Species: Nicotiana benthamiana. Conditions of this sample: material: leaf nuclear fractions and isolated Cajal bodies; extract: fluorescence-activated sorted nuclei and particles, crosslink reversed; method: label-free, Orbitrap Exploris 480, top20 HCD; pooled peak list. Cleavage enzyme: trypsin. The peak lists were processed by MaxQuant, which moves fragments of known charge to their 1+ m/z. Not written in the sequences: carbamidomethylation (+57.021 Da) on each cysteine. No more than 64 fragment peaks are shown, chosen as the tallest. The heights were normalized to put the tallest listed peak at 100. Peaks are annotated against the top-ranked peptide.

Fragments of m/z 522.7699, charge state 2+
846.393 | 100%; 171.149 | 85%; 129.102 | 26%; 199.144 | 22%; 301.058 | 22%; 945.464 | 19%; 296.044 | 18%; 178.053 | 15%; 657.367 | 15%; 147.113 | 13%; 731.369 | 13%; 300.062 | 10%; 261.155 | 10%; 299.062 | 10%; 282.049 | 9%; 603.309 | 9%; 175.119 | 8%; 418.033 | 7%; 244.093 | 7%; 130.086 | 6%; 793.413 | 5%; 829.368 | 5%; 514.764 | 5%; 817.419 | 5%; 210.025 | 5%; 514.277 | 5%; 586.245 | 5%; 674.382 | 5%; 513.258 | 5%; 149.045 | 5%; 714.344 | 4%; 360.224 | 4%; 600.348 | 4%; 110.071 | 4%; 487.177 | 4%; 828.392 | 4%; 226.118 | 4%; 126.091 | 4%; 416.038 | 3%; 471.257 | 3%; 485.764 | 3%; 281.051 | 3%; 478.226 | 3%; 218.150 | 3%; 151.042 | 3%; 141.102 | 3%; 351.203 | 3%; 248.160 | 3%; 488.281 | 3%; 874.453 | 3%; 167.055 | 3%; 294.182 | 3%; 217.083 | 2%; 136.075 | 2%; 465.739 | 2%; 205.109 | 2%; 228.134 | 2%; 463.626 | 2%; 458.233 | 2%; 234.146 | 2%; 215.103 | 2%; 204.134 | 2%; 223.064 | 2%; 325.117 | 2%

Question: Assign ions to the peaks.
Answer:
y1 +K	147.11
y2 +N	261.16
y3 +V	360.22
y4 +Q	488.28
y5 +D	603.31
y6 +Q	731.37
y7 +D	846.39
y8 +V	945.46
b2 +VV	199.14
y1-H2O	129.10
y1-NH3	130.09
y4-NH3	471.26
y6-NH3	714.34
y7-NH3	829.37
a2	171.15
internal-VD	215.10
internal-QV	228.13
internal-DQ	244.09
internal-DQDQ	487.18

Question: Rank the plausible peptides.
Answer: VVDQDQVNK
Posterior probability: 99%
Runners-up: none in contention